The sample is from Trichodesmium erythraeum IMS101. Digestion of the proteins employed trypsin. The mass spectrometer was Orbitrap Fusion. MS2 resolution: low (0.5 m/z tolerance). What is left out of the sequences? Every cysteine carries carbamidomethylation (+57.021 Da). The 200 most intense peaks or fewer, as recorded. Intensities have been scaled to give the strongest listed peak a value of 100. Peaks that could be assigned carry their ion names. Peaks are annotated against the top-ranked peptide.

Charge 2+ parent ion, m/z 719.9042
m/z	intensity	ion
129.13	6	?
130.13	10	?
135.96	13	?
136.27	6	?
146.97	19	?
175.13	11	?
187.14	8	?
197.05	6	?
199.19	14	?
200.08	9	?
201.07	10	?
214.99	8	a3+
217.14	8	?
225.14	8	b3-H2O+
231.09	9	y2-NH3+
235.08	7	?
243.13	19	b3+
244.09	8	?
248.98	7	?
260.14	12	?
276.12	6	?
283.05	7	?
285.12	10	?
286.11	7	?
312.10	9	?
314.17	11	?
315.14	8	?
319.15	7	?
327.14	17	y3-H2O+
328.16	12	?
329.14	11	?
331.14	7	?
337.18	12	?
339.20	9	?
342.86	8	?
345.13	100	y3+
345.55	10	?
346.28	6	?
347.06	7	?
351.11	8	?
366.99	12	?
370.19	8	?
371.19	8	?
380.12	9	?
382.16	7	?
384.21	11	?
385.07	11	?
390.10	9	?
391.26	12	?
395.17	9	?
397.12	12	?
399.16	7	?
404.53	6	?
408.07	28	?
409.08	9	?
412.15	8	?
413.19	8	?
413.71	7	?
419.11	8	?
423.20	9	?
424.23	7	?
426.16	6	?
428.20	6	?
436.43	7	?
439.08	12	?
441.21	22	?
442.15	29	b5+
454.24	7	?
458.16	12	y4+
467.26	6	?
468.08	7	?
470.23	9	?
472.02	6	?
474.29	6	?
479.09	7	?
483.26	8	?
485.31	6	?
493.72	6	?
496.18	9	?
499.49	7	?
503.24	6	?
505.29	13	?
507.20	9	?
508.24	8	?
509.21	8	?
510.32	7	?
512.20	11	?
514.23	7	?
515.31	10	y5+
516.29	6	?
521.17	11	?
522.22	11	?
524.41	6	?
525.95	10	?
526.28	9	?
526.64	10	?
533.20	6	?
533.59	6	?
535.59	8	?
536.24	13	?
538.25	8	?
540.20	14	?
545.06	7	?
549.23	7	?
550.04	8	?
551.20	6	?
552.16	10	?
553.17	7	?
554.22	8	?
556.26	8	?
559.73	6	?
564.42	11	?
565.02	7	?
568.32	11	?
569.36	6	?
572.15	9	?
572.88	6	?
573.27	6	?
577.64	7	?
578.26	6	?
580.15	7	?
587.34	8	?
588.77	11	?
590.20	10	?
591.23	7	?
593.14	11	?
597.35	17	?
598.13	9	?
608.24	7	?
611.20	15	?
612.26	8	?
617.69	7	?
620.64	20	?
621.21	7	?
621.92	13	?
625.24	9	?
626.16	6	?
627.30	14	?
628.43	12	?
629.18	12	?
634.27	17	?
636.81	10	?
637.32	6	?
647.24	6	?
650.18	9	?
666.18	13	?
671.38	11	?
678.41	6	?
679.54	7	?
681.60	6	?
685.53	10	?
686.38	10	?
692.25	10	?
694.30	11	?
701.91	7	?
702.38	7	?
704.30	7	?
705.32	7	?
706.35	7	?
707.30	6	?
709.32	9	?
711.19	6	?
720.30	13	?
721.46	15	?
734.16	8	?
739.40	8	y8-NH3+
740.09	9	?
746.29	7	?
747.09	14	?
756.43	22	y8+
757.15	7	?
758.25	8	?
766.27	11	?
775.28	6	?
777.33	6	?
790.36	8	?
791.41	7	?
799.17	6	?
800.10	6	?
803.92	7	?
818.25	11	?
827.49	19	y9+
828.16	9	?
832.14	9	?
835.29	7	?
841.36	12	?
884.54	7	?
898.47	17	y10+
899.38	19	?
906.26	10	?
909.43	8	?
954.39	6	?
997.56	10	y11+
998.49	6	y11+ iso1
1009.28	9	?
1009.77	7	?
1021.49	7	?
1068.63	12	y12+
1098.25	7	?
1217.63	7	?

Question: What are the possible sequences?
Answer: GANQAVAAAGLGIPTK 0.99